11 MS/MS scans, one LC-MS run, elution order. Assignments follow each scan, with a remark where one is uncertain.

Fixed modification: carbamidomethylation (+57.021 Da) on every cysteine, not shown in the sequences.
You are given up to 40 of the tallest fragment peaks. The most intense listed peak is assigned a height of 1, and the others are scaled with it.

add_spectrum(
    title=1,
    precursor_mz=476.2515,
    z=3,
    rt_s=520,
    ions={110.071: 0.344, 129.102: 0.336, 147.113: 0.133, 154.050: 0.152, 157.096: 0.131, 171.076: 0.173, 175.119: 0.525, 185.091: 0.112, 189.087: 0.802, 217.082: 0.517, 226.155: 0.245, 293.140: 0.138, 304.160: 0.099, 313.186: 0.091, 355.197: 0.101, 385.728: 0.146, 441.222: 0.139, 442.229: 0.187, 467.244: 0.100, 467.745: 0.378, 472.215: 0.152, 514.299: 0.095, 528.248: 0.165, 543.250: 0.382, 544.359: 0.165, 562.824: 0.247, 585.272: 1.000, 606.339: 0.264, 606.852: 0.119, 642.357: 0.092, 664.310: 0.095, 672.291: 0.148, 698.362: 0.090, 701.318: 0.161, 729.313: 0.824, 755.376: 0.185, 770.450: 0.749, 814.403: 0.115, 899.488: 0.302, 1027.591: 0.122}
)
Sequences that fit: none found

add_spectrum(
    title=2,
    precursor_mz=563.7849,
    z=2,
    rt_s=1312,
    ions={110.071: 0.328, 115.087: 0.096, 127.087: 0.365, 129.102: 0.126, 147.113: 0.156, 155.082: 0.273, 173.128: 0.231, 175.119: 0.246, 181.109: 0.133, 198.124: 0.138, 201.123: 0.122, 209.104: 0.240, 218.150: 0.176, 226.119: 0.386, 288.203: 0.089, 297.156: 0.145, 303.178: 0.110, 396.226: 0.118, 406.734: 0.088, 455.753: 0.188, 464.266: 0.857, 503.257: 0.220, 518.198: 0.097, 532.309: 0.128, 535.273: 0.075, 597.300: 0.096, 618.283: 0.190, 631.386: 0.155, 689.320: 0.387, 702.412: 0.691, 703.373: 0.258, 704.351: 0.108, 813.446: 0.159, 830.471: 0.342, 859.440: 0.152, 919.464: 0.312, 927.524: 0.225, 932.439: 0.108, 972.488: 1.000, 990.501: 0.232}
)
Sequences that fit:
  GPP(+15.99)GVGGFP(+15.99)GPR	0.35
Peak assignments: 127.087 = a2, 155.082 = b2, 175.119 = y1, 535.273 = y11++, 859.440 = y9, 972.488 = y10

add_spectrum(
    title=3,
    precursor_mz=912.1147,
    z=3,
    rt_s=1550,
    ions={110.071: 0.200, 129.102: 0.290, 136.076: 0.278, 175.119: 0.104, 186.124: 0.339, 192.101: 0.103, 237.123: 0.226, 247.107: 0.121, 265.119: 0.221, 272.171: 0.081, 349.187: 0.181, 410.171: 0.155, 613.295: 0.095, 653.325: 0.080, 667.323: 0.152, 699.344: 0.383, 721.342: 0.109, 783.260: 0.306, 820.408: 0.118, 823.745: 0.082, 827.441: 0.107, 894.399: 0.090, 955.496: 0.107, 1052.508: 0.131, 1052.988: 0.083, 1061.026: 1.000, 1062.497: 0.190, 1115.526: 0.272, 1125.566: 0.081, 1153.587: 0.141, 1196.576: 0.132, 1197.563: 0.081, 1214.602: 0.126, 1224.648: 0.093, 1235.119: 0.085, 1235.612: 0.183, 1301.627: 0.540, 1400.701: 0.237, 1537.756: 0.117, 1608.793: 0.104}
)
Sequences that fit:
  YTYGKPMQGVAHVSVCQKPYTYR at M+1	0.99
Peak assignments: 110.071 = imm. H, 136.076 = imm. Y, 175.119 = y1, 186.124 = GK internal, 237.123 = a2, 247.107 = b2-H2O, 265.119 = b2, 349.187 = YGK internal, 410.171 = b3-H2O, 613.295 = b5, 667.323 = b12++, 699.344 = y5, 823.745 = y21+++, 827.441 = y6, 955.496 = y7, 1052.508 = y18-NH3++, 1061.026 = y18++, 1115.526 = y8, 1153.587 = y20++, 1196.576 = b11, 1197.563 = y9-NH3, 1214.602 = y9, 1235.119 = y21++, 1235.612 = y21++ isotope, 1301.627 = y10, 1400.701 = y11, 1537.756 = y12, 1608.793 = y13

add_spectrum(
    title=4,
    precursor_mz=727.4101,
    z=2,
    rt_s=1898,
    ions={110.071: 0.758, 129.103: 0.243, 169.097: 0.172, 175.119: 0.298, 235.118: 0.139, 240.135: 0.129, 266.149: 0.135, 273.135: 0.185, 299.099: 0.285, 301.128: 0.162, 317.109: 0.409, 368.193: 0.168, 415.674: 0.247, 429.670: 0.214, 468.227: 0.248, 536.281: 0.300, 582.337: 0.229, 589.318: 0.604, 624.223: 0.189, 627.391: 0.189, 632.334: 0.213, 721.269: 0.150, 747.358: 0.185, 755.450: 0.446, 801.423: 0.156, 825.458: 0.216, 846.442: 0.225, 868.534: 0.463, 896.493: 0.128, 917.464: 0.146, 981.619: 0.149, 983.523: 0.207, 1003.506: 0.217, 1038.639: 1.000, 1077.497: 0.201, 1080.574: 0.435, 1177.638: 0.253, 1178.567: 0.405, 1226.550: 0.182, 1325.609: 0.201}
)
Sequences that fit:
  N(+0.98)SNVGLIQLNRPK	0.65
  NSN(+0.98)VGLIQLNRPK	0.35
Peak assignments (best match): 129.103 = y1-H2O, 299.099 = b3-H2O, 317.109 = b3, 627.391 = y5, 755.450 = y6, 868.534 = y7, 981.619 = y8, 1038.639 = y9

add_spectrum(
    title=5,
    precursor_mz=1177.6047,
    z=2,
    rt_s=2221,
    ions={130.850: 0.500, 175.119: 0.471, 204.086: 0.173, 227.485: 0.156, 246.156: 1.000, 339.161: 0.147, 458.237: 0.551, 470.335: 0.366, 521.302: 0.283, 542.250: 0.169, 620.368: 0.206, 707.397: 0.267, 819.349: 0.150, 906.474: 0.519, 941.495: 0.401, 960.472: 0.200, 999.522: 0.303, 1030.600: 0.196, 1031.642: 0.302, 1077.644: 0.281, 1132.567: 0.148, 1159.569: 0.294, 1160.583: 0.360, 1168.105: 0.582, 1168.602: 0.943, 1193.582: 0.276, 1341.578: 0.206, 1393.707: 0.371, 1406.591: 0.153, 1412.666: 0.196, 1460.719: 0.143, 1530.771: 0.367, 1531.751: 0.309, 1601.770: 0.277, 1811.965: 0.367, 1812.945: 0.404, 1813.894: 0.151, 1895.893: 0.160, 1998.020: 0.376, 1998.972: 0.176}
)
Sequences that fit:
  EVQGQPLAHSLHDLQLEPDAR at M+1	0.85
  EVQGQ(+0.98)PLAHSLHDLQLEPDAR	0.05
Peak assignments (best match): 175.119 = y1, 246.156 = y2, 339.161 = b3-H2O, 458.237 = y4, 542.250 = b5, 906.474 = y16++, 941.495 = y8, 960.472 = b9, 1160.583 = b11, 1168.105 = prec-H2O++, 1168.602 = prec-NH3++, 1193.582 = y10, 1393.707 = y12, 1412.666 = b13, 1530.771 = y13, 1811.965 = y16

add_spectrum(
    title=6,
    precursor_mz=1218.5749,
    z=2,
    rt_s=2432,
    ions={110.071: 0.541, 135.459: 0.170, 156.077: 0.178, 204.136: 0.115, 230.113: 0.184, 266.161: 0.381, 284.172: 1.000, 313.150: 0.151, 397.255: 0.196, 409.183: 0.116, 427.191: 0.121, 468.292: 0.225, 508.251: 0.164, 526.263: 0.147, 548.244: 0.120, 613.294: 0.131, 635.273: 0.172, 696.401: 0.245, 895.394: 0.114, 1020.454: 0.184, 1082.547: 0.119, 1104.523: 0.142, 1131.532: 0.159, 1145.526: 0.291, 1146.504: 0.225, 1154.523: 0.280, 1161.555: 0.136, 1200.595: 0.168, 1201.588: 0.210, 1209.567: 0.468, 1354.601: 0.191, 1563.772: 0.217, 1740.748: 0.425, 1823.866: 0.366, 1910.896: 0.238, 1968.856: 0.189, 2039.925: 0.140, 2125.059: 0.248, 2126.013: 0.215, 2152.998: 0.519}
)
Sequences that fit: not identified

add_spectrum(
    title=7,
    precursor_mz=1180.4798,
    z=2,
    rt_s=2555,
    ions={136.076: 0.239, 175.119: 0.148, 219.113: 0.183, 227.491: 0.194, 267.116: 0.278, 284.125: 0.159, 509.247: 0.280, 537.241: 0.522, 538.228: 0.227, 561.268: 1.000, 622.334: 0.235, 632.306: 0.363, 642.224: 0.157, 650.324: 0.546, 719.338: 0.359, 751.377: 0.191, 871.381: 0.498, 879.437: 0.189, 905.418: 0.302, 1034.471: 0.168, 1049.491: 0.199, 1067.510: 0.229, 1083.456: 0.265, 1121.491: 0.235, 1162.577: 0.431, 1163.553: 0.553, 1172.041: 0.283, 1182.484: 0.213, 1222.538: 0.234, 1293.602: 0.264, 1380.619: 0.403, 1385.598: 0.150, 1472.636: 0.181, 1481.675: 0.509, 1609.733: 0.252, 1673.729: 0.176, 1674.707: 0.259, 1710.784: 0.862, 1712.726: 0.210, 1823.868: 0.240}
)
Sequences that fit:
  YMN(+0.98)NYSNSYTSEWSAPDAMK	0.30
  YMNN(+0.98)YSNSYTSEWSAPDAMK	0.25
  YMNNYSN(+0.98)SYTSEWSAPDAMK	0.25
  YMNNYSNSYTSEWSAPDAMK at M+1	0.15
Peak assignments (best match): 136.076 = imm. Y, 267.116 = a2, 284.125 = APD internal, 561.268 = y5, 632.306 = y6, 719.338 = y7, 905.418 = y8, 1121.491 = y10, 1222.538 = y11, 1385.598 = y12, 1472.636 = y13

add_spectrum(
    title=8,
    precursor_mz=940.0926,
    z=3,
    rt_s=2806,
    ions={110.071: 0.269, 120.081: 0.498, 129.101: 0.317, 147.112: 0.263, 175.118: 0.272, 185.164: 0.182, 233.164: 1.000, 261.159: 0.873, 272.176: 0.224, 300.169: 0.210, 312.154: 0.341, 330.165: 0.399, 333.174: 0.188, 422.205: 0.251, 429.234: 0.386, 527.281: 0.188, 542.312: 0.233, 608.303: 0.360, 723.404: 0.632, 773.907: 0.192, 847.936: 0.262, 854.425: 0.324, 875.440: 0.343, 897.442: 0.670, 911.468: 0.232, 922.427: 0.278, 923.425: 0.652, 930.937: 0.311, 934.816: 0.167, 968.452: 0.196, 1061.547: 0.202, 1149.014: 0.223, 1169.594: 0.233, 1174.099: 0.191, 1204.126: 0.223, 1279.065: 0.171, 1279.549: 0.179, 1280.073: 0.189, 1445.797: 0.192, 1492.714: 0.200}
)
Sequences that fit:
  FIMEGGETEETTGDEHLSFVSVGSMK at M+1	0.60
Peak assignments: 110.071 = imm. H, 120.081 = imm. F, 129.101 = y1-H2O, 147.112 = y1, 233.164 = a2, 261.159 = b2, 422.205 = y4, 608.303 = y6, 968.452 = y18-NH3++, 1149.014 = b21++, 1279.065 = y24++, 1492.714 = y14

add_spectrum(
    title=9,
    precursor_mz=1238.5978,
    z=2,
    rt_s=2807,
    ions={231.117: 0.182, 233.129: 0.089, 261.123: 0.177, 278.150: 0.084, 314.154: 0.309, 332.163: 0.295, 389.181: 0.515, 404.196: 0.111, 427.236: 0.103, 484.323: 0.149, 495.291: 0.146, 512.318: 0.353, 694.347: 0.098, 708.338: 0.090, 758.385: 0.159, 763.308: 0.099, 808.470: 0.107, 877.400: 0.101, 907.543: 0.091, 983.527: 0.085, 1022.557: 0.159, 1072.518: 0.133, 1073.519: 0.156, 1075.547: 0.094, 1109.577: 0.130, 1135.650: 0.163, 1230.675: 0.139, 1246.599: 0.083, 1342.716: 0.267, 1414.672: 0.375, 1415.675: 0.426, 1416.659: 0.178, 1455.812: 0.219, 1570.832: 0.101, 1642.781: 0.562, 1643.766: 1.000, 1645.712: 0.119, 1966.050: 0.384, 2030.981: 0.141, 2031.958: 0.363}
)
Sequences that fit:
  VMTIPYQPMPASSPVICAGGQDR at M+1	0.80
  VMTIPYQ(+0.98)PMPASSPVICAGGQDR	0.10
Peak assignments (best match): 231.117 = b2, 314.154 = b3-H2O, 332.163 = b3, 389.181 = PYQ internal, 427.236 = b4-H2O, 763.308 = y7, 877.400 = y17-NH3++, 1072.518 = y10, 1073.519 = y10 isotope, 1246.599 = y12, 1414.672 = y14, 1415.675 = y14 isotope, 1642.781 = y16, 2030.981 = y19

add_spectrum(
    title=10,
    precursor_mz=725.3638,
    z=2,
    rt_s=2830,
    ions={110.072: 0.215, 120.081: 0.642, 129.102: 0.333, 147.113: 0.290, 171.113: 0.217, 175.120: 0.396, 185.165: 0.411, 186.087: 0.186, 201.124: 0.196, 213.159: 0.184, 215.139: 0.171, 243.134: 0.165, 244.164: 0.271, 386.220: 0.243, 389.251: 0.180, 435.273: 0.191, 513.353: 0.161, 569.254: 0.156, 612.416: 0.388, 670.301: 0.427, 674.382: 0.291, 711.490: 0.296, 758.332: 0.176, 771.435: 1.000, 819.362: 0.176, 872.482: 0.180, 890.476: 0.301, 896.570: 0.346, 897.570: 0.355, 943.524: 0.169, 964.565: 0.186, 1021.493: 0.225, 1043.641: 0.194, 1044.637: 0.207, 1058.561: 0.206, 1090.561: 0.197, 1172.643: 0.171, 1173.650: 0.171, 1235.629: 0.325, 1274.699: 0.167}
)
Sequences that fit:
  VDTLNDEIN(+0.98)FLR	0.25
  VDTLN(+0.98)DEINFLR	0.15
Peak assignments (best match): 120.081 = imm. F, 175.120 = y1, 435.273 = y3, 1021.493 = y8, 1235.629 = y10

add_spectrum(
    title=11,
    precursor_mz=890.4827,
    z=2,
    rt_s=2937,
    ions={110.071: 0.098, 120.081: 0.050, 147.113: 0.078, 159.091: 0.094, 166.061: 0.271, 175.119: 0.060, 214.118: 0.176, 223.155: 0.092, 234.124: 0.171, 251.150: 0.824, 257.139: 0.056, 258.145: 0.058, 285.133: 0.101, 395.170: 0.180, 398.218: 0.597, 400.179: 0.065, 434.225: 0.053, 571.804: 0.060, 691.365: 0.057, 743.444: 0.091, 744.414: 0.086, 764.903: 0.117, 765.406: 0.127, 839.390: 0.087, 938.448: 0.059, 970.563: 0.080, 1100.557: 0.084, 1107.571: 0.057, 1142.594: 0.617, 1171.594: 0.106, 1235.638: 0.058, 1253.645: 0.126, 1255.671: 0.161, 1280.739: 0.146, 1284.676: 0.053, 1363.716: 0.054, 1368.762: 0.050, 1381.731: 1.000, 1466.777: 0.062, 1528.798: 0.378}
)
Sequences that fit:
  VNVDAPNVNIGGLAANLK at M+1	0.25
  VN(+0.98)VDAPNVNIGGLAANLK	0.10
Peak assignments (best match): 147.113 = y1, 214.118 = b2, 743.444 = y8, 970.563 = y10, 1280.739 = y13, 1466.777 = y15

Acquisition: The sample comes from Bos taurus. Digest: trypsin. Data were collected with HCD fragmentation on Q Exactive HF.